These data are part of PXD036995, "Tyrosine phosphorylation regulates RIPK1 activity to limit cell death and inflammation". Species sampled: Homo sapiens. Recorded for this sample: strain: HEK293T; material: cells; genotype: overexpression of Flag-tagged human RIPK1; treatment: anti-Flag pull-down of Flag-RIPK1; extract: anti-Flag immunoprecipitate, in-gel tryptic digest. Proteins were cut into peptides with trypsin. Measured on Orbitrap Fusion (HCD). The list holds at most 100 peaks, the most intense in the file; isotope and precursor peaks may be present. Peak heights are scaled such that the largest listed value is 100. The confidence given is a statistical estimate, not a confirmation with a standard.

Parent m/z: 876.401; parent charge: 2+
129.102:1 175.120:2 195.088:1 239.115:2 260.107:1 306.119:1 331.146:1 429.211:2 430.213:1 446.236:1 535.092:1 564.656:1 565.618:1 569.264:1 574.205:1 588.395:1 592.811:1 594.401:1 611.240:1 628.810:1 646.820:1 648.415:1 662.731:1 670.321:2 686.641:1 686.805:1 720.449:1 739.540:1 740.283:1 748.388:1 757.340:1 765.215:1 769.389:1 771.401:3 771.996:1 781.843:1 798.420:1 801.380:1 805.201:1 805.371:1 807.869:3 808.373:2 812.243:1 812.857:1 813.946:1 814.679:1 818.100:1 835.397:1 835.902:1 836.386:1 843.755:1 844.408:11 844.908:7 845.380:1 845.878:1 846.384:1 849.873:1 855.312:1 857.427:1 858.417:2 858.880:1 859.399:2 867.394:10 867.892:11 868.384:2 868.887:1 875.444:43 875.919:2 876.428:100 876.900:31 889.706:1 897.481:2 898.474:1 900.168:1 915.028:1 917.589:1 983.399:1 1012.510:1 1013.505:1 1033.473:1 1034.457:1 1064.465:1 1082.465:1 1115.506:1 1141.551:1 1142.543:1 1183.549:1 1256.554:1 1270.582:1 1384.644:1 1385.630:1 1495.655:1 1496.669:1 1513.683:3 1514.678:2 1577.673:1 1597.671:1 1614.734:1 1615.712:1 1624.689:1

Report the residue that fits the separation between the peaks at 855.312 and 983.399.
That is a gap of 128.087, so it matches lysine (K) (residue mass 128.095).

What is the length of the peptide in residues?
15 residues in total.

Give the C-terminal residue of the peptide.
R, arginine.

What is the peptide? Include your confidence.
HTENEEDKVSSSSFR
Conf.: confident, 99%

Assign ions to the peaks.
867.892: p-18(2+) 13C, 867.394: p-18(2+), 1513.683: y13, 807.869: y14(2+), 897.481: y8, 239.115: b2, 175.120: y1, 1514.678: y13 13C, 670.321: y6, 808.373: y14(2+) 13C, 855.312: b7, 1384.644: y12, 1012.510: y9, 1614.734: y14, 1141.551: y10, 769.389: y7, 1270.582: y11, 757.340: y13(2+), 611.240: b5, 1064.465: b9-18, 740.283: b6, 1577.673: b14, 1082.465: b9, 983.399: b8, 1495.655: y13-18, 1597.671: y14-17, 1496.669: y13-18 13C, 1013.505: y9 13C, 1256.554: b11

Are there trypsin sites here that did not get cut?
No cut occurred after K8, so the count is 1.